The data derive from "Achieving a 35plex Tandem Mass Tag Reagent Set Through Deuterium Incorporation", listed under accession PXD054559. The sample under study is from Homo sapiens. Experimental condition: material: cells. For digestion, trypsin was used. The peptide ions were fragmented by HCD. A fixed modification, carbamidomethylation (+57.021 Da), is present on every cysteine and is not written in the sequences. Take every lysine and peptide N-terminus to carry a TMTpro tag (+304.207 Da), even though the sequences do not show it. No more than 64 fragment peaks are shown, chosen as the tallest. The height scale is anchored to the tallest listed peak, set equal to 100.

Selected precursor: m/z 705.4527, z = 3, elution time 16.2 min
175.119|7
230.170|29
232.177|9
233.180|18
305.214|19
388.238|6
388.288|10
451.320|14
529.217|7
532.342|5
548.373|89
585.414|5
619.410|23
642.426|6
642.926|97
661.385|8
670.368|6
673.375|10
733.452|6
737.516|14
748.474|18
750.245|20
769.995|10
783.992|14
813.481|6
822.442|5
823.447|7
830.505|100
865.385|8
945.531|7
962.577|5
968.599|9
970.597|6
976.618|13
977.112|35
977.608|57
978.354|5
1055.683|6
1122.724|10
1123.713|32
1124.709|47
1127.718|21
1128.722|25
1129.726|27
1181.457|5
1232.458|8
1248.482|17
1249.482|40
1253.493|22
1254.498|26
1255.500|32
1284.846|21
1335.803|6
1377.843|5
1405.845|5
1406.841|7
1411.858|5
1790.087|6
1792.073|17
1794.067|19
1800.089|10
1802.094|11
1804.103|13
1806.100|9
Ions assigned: 451.320 is y1; 548.373 is y2; 619.410 is y3; 733.452 is y4; 830.505 is y5; 945.531 is y6; 1377.843 is y7; 737.516 is b1; 585.414 is b2 2+; 1284.846 is b3; 642.926 is b3 2+; 748.474 is b5 2+; 783.992 is b6 2+; 813.481 is y5-NH3; 305.214 is whole tag
Proposed sequence: KKDPNAPK
ID confidence: 0.99
Modifications: only the fixed ones | Formula: C71[13C]28H168N16[15N]8O24 | Monoisotopic mass: 2113.3365 Da | Intensity explained: 38% | Backbone bonds with an ion: 7 of 7 | Residues the ladder does not order: none